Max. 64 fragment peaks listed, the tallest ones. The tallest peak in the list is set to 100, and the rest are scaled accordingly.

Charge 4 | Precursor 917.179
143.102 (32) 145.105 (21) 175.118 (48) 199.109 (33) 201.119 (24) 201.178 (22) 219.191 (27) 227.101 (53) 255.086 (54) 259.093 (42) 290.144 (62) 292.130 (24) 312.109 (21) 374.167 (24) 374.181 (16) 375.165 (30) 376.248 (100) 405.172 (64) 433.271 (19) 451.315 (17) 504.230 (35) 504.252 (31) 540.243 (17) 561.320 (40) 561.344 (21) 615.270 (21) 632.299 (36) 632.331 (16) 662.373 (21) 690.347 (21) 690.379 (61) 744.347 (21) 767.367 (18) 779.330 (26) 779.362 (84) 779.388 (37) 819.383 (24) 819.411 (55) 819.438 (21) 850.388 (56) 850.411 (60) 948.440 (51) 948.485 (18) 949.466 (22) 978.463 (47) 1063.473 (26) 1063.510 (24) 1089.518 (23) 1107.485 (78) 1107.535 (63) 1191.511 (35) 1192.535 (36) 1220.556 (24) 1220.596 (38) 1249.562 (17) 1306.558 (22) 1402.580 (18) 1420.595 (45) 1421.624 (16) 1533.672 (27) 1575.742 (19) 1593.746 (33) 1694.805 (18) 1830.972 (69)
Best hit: [+304.2054]-AGQEEEDEGGNIFSGFTPEFLEQAFQVDDR - firm, 99%
Mods: an iTRAQ 8-plex tag on the N-terminus
Molecular formula: C153[13C]7H233N40[15N]O58
Explained intensity: 58%
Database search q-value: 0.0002
From protein: Glycinin (Arah4, Q9SQH7)
Observed mass: 3664.687 Da
Interpreted peaks: 175.118 y1 | 227.101 PE internal | 259.093 EE internal | 290.144 y2 | 374.167 PEF internal | 376.248 b1 | 405.172 y3 | 433.271 b2 | 504.230 y4 | 561.320 b3 | 615.270 y5-NH3 | 632.299 y5 | 662.373 a4 | 690.379 b4 | 779.362 y6 | 819.411 b5 | 850.411 y7 | 948.440 b6 | 978.463 y8 | 1063.473 b7 | 1107.485 y9 | 1192.535 b8 | 1220.596 y10 | 1249.562 b9 | 1306.558 b10 | 1402.580 b11-H2O | 1420.595 b11 | 1533.672 b12 | 1575.742 y13-H2O | 1593.746 y13 | 1694.805 y14

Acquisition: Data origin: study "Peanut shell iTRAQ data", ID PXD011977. This sample is of Arachis hypogaea origin. Experimental condition: run type: fraction series; material: shell; extract: high-pH reversed-phase peptide fraction; itraq channels: mixed treatment conditions. Enzyme: trypsin. Instrument: TripleTOF 5600.